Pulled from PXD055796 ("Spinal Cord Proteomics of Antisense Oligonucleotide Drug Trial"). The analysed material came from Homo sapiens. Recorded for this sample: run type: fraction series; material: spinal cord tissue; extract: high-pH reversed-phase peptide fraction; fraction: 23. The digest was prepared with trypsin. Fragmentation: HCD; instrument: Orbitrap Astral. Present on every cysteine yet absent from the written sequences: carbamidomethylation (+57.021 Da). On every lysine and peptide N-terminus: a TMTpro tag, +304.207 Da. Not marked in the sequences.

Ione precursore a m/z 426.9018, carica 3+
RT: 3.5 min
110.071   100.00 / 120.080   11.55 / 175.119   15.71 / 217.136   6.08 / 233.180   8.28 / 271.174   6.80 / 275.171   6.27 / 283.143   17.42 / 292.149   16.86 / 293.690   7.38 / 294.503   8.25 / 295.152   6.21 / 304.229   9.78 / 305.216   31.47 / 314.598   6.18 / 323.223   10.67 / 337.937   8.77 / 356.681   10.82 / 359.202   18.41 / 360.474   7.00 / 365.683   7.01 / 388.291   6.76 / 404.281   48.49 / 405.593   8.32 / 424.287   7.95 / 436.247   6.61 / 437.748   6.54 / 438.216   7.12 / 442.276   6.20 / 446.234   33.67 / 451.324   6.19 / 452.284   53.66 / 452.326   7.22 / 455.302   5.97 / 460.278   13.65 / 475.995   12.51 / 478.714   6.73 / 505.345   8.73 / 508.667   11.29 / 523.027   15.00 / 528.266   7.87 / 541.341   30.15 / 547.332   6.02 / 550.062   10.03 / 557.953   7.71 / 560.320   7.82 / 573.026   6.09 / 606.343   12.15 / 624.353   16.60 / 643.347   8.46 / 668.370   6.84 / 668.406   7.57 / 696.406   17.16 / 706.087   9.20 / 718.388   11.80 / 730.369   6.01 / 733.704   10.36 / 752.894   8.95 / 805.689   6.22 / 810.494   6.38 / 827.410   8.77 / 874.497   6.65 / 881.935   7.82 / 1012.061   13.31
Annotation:
- y1 +R, 175.12
- y3 +PS, 359.20
- y4 +S, 446.23
- y5^2+ +H, 292.15
- y6 +F, 730.37
- y6^2+, 365.68
- y7 +P, 827.41
- b1 +F, 452.28
- b3 +PF, 696.41
- y5-18^2+, 283.14
- y6-18^2+, 356.68
- a1, 424.29
- a3, 668.41
- imm(H), 110.07
- imm(F), 120.08
- tag ion, 305.22
Proposed sequence: FPFHSPSR
Estimated probability: 0.99
Not ruled out: n/a
Modified residues: only the fixed ones
Elemental formula: C54[13C]7H88N14[15N]2O14
Monoisotopic mass: 1277.6841 Da
Error: -0.4 ppm
Bonds covered: 6 of 7
Residues whose order the peaks leave open: P6-S7